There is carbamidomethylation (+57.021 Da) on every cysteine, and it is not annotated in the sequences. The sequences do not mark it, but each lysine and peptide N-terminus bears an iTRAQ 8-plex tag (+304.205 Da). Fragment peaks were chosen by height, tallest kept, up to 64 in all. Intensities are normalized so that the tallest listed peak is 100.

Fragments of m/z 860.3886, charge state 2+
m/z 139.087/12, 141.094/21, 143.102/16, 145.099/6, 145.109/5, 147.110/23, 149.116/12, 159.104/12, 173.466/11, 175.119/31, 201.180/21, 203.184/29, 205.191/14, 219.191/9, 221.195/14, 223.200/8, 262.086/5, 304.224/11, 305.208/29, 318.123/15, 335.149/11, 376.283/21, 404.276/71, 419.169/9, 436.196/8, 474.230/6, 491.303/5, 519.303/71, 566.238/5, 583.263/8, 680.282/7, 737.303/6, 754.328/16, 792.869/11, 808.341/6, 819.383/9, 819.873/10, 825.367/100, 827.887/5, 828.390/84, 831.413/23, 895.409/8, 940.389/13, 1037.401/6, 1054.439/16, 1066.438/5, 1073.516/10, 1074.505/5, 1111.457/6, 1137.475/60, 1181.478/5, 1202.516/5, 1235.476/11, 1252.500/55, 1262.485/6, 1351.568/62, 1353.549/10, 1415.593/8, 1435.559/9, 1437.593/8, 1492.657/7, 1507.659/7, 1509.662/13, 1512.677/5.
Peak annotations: y1 at 175.119; y2-17 at 318.123; y2 at 335.149; a1 at 376.283; b1 at 404.276; y3-17 at 419.169; y3 at 436.196; b2 at 519.303; y4-17 at 566.238; y4 at 583.263; y5-17 at 680.282; y6-17 at 737.303; y6 at 754.328; y7-17 at 808.341; y7 at 825.367; prec-64^2 at 828.390; b5-64 at 831.413; b5 at 895.409; y8 at 940.389; y9-17 at 1037.401; y9 at 1054.439; b8-64 at 1073.516; y10-64 at 1137.475; y11-64 at 1252.500
Suggested sequence: VDM(ox)NDAGNFTCR - firm
Modifications: oxidation on M3 | Molecular formula: C62[13C]7H110N21[15N]O25S2 | Precursor mass error: -1.9 ppm | Backbone bonds with an ion: 10 of 11 | Observed mass: 1718.763 Da

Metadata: The sample under study is from Sus scrofa domesticus. The sample: run type: fraction series; strain: Duroc x Landrace x Large White crossbred; material: longissimus dorsi skeletal muscle; multiplexed diets: control (1.31% lysine), lysine deficiency (0.83% lysine), lysine rescue, pooled reference; fraction: 8. Protein cleavage by trypsin. Spectra were acquired by HCD fragmentation; the instrument was Orbitrap Fusion.